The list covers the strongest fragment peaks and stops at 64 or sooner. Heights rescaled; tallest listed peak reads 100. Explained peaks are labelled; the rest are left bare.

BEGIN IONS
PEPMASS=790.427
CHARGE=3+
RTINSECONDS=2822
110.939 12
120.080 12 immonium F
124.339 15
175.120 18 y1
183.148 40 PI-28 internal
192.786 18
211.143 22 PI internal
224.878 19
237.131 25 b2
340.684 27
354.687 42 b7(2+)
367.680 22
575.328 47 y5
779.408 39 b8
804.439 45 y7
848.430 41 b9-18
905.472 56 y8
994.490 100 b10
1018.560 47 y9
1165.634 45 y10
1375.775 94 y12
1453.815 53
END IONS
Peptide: HVTSSPVASQPIFITTQGFPVR [0.90]
Elemental formula: C108H169N29O31
Explained intensity: 80%
Organism: Homo sapiens
Measured neutral mass: 2368.259 Da
Order not fixed by the main ion series: H1-V2, T3-V7, S9-Q10, P11-I12, T16-Q17, G18-V21

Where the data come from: Source organism: Homo sapiens. Fragment ions were generated by HCD.